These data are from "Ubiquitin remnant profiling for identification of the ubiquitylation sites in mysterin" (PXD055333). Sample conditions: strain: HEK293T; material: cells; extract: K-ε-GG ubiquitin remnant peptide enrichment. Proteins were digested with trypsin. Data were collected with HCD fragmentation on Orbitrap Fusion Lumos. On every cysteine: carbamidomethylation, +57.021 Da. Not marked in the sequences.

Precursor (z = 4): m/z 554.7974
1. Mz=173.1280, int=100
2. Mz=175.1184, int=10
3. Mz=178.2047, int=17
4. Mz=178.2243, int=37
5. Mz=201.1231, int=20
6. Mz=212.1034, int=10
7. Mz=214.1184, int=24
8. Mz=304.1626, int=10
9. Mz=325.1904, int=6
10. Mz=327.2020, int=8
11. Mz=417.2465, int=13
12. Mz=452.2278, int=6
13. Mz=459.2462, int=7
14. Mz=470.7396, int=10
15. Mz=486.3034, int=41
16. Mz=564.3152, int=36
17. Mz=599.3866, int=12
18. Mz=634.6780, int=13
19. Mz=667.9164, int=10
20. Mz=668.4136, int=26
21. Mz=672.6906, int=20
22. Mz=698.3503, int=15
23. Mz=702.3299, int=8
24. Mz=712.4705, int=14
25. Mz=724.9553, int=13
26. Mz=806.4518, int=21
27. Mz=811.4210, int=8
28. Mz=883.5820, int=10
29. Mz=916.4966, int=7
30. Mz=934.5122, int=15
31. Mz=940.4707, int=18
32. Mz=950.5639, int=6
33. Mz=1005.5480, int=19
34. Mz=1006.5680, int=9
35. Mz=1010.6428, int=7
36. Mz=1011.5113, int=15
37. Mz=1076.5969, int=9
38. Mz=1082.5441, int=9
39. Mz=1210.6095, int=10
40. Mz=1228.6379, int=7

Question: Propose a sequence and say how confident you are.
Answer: TVSPDRLELEAAQK[GG]FLER
Certainty: near certain, 99%
Other possibilities: none

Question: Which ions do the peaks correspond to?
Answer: 173.1280 [a2]; 175.1184 [y1]; 201.1231 [b2]; 304.1626 [y2]; 417.2465 [y3]; 459.2462 [y6-NH3 2+]; 564.3152 [y4]; 672.6906 [y16 3+]; 806.4518 [y5]; 916.4966 [y14 2+]; 934.5122 [y6]; 1005.5480 [y7]; 1076.5969 [y8]

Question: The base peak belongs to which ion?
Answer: Assignment for m/z 173.1280: a2, i.e. the first 2 residues (TV), charge 1+, minus CO.

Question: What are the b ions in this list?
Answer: b2.

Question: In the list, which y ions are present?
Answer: y1, y2, y3, y4, y5, y6, y7, y8, y14 and y16.

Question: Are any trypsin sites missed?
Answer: The count is 1, after R6.